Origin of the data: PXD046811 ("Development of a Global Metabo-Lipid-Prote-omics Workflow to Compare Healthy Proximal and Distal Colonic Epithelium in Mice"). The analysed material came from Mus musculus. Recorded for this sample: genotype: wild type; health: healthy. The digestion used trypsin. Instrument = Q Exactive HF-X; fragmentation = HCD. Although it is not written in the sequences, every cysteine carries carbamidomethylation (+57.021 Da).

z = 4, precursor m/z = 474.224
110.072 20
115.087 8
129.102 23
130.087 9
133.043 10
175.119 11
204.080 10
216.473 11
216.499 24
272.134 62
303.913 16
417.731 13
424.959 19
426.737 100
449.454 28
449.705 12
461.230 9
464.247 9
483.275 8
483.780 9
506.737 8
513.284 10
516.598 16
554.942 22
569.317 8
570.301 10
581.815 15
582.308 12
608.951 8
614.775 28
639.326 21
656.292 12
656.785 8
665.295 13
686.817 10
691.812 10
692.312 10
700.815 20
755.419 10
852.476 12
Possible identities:
#1 ACDGNVDHAATHISNRR: good, 90%
Modifications: only the fixed ones | Formula: C74H120N30O27S | Intensity explained: 20% | Bond coverage: 6 of 16 | Measured neutral mass: 1892.867 Da | Order taken from the database: A1-C2, G4-V6, A9-R16
Labelled peaks: 554.942 (y15^3), 639.326 (y11^2), 110.072 (imm. H), 516.598 (y14^3), 581.815 (y10^2), 175.119 (y1), 133.043 (imm. C(cam)), 513.284 (y9^2), 204.080 (a2)